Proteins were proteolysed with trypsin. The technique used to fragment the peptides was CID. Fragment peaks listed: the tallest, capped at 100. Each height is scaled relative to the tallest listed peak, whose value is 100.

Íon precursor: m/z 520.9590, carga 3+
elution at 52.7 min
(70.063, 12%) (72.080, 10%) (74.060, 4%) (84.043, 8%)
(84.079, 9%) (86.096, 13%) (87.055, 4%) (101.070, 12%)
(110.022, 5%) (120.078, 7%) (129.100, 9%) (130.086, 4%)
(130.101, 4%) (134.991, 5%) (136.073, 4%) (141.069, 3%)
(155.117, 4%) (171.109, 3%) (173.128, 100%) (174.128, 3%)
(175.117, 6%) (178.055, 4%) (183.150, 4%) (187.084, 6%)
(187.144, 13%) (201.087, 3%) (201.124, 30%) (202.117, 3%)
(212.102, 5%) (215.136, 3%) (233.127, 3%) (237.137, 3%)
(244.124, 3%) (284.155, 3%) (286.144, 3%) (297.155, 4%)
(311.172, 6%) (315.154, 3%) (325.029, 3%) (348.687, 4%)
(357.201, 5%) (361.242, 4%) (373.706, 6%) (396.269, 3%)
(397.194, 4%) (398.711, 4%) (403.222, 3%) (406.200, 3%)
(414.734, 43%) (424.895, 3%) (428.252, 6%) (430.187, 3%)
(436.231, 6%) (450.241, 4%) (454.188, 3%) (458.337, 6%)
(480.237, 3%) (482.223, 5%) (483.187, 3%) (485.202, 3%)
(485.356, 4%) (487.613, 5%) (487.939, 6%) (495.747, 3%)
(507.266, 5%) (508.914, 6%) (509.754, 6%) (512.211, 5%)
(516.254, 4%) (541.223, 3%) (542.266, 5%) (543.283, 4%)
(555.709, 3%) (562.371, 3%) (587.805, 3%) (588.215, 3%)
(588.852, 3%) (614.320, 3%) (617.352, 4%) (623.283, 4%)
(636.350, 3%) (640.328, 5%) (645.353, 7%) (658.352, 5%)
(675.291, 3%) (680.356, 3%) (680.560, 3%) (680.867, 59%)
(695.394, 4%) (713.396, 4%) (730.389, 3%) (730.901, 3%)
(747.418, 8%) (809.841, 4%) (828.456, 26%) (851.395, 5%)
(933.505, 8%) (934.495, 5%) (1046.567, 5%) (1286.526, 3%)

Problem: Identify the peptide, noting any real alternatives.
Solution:
- TVADKLDAGESITLK (confident)

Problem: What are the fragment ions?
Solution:
* 72.080 = imm V
* 74.060 = y1²⁺
* 84.043 = imm E-H2O
* 86.096 = imm L/I
* 129.100 = y1-H2O
* 130.086 = y1-NH3
* 173.128 = a2
* 201.124 = b2
* 361.242 = y3
* 398.711 = b8-H2O²⁺
* 428.252 = int(ADKL)
* 436.231 = b9²⁺
* 636.350 = y12-H2O²⁺
* 645.353 = y12²⁺
* 680.867 = y13²⁺
* 730.389 = y14²⁺
* 747.418 = y7
* 933.505 = y9
* 1046.567 = y10